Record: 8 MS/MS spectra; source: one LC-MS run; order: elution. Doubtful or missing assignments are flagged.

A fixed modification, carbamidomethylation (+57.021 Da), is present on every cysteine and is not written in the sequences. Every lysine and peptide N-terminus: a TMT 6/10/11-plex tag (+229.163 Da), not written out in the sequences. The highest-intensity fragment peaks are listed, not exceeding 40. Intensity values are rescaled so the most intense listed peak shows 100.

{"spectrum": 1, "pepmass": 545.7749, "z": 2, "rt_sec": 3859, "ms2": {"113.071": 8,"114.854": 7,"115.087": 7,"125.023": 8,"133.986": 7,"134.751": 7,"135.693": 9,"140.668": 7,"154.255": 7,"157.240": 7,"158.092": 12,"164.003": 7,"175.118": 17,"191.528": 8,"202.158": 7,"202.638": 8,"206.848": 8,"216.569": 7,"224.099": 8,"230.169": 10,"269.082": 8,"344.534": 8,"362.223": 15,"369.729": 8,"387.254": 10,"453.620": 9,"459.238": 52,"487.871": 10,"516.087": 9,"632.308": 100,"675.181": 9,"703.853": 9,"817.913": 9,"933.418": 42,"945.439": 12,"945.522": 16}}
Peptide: no reliable match

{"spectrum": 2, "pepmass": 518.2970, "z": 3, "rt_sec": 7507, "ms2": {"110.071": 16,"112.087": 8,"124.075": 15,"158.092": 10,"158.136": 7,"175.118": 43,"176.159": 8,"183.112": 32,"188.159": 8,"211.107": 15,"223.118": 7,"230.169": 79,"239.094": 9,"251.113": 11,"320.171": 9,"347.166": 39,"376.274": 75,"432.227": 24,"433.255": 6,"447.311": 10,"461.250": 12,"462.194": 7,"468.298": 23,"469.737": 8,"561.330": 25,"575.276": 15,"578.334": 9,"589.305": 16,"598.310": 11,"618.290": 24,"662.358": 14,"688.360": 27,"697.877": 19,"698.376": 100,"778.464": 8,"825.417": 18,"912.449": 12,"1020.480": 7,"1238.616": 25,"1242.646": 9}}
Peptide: SDADKSDK
Match probability: 65%
Fragment assignments: 230.169 = cleaved tag, 376.274 = y1, 432.227 = b2, 468.298 = y4(2+), 561.330 = y6(2+), 578.334 = y3, 589.305 = b7(2+), 618.290 = b4

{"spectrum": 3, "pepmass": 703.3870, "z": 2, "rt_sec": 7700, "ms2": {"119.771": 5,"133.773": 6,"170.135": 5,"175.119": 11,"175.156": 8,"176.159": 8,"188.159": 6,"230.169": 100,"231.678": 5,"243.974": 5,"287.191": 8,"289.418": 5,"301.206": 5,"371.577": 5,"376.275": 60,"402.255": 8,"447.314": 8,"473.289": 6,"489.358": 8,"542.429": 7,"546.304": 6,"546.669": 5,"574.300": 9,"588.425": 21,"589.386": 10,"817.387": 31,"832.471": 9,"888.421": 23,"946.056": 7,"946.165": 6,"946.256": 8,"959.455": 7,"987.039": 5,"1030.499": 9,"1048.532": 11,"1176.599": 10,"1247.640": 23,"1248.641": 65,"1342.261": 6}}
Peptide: GASEGGEAAAK
Match probability: 90%
Backbone bonds with an ion: 6 of 10
Fragment assignments: 230.169 = cleaved tag, 287.191 = b1, 376.275 = y1, 447.314 = y2, 546.304 = a4, 574.300 = b4, 589.386 = y4, 817.387 = b7, 832.471 = y7, 888.421 = b8, 959.455 = b9, 1030.499 = b10

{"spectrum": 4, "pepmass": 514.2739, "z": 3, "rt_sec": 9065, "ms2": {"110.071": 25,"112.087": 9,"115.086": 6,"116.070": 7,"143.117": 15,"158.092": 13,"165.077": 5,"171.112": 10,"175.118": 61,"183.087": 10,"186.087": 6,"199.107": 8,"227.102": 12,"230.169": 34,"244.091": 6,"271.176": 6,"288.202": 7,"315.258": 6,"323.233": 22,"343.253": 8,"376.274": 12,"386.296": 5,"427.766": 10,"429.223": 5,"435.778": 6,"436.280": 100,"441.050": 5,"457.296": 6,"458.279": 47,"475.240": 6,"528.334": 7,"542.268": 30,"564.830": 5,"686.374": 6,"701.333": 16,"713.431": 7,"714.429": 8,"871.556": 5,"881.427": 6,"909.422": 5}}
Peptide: LDPERPEYHR
Match probability: 90%
Backbone bonds with an ion: 6 of 9
Fragment assignments: 110.071 = imm(H), 112.087 = imm(R-NH3), 158.092 = y1-NH3, 175.118 = y1, 230.169 = cleaved tag, 315.258 = a1, 343.253 = b1, 429.223 = y6(2+), 458.279 = b2, 475.240 = y3, 542.268 = y8(2+), 701.333 = y5

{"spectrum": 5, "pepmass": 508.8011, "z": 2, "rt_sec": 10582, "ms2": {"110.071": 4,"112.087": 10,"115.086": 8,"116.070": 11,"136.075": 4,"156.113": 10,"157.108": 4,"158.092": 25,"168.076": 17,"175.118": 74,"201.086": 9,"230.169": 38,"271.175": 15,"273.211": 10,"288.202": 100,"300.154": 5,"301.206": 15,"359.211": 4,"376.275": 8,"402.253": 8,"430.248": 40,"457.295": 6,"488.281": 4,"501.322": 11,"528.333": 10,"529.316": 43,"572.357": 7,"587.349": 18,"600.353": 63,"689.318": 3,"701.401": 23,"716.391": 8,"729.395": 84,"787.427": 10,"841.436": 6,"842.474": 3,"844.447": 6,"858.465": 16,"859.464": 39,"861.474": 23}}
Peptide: AEVAELR
Match probability: 90%
Backbone bonds with an ion: 6 of 6
Fragment assignments: 112.087 = imm(R-NH3), 157.108 = y1-H2O, 158.092 = y1-NH3, 175.118 = y1, 201.086 = int AE, 230.169 = cleaved tag, 271.175 = y2-NH3, 273.211 = a1, 288.202 = y2, 300.154 = int EVA, 301.206 = b1, 402.253 = a2, 430.248 = b2, 488.281 = y4, 501.322 = a3, 529.316 = b3, 572.357 = a4, 587.349 = y5, 600.353 = b4, 701.401 = a5, 716.391 = y6, 729.395 = b5, 842.474 = b6

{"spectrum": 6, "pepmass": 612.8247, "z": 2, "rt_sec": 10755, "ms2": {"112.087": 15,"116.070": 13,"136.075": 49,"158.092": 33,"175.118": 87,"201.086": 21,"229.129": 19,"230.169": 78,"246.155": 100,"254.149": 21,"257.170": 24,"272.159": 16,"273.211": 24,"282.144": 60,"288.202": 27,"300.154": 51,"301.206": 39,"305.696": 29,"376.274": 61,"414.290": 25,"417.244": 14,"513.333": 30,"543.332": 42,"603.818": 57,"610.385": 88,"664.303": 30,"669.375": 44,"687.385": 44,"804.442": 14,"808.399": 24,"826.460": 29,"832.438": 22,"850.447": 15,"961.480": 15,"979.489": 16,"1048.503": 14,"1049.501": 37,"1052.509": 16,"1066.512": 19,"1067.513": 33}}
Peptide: ATQYDELR
Match probability: 60%
Fragment assignments: 112.087 = imm(R-NH3), 136.075 = imm(Y), 158.092 = y1-NH3, 175.118 = y1, 230.169 = cleaved tag, 273.211 = a1, 288.202 = y2, 301.206 = b1, 417.244 = y3, 603.818 = prec-H2O(2+), 808.399 = b5

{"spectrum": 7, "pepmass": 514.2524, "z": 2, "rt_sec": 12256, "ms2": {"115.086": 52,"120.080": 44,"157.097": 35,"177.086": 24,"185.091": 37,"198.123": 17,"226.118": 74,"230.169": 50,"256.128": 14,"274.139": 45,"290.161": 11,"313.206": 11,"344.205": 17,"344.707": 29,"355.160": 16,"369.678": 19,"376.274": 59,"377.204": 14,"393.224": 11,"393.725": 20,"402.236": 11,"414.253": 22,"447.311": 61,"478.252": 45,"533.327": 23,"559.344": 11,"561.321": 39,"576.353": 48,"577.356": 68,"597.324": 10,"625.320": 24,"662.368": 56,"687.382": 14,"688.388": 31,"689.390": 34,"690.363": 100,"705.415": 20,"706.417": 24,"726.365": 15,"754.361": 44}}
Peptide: M[Oxidation]TFEPSA
Match probability: 70%
Fragment assignments: 120.080 = imm(F), 177.086 = y2, 230.169 = cleaved tag, 256.128 = y3-H2O, 274.139 = y3, 377.204 = b1, 414.253 = b2-CH4SO, 478.252 = b2, 561.321 = b3-CH4SO, 597.324 = a3, 625.320 = b3, 690.363 = b4-CH4SO, 726.365 = a4, 754.361 = b4

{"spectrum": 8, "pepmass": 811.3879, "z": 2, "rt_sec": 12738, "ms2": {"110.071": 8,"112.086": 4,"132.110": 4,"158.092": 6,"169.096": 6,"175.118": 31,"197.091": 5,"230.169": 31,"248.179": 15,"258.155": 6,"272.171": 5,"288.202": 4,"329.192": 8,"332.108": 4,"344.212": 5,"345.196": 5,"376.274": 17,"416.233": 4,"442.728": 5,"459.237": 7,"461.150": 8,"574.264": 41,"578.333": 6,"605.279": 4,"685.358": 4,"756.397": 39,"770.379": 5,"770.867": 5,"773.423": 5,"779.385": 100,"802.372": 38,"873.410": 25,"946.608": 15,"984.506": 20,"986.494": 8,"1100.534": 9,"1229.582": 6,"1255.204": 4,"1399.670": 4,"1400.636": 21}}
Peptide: NDDIDALNEAM[Oxidation]R
Match probability: 98%
Backbone bonds with an ion: 9 of 11
Fragment assignments: 112.086 = imm(R-NH3), 158.092 = y1-NH3, 175.118 = y1, 230.169 = cleaved tag, 258.155 = y2-CH4SO, 329.192 = y3-CH4SO, 344.212 = b1, 459.237 = b2, 574.264 = b3, 685.358 = y6-CH4SO, 756.397 = y7-CH4SO, 779.385 = prec-CH4SO(2+), 802.372 = b5, 873.410 = b6, 984.506 = y9-CH4SO, 986.494 = b7, 1100.534 = b8, 1229.582 = b9

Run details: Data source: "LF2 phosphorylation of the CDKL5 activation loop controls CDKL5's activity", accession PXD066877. organism=Chlamydomonas reinhardtii. Recorded for this sample: method: TMT 6-plex, Q Exactive Plus. The proteins had been digested by trypsin. Fragmentation = HCD.